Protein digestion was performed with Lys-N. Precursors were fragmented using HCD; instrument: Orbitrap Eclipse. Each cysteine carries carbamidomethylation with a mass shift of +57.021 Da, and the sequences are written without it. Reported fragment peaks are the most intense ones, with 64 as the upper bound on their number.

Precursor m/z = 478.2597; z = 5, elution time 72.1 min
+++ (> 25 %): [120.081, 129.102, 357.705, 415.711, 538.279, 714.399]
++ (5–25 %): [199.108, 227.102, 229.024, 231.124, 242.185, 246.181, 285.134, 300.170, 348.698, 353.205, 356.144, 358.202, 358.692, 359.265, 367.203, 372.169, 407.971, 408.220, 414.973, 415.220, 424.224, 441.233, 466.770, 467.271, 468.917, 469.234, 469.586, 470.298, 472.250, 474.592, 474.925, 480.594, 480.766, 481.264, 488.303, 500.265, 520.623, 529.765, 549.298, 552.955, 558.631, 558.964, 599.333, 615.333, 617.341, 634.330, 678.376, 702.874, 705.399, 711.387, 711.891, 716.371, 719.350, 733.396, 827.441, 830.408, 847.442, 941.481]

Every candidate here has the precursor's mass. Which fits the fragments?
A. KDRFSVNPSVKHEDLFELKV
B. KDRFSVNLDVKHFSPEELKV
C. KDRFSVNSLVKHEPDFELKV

Candidate B. Matches among the b and y ions: 8 for A, 14 for B and 8 for C.

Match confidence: 99%
Labelled peaks: 246.18 is y2 +KV, 359.27 is y3 +L, 488.30 is y4 +E, 714.40 is y6 +PE, 357.71 is y6++, 634.33 is b5, 733.40 is b6 +V, 367.20 is b6++, 847.44 is b7 +N, 424.22 is b7++, 480.77 is b8++ +L, 538.28 is b9++ +D, 480.59 is b12+++ +VKH, 558.63 is b14+++ +FS, 470.30 is y4-H2O, 599.33 is y5-H2O, 300.17 is y5-H2O++, 348.70 is y6-H2O++, 227.10 is b2-NH3, 716.37 is b6-NH3, 358.20 is b6-H2O++, 358.69 is b6-NH3++, 830.41 is b7-NH3, 415.22 is b7-H2O++, 415.71 is b7-NH3++, 472.25 is b8-NH3++, 529.77 is b9-NH3++, 711.39 is b12-H2O++, 941.48 is b16-H2O++, 705.40 is a6, 242.19 is internal-LK, 285.13 is internal-HF, 356.14 is internal-PEE, 372.17 is internal-HFS, 120.08 is imm. F, 481.26 is b8++ isotope, 558.96 is b14+++ isotope, 711.89 is b12-H2O++ isotope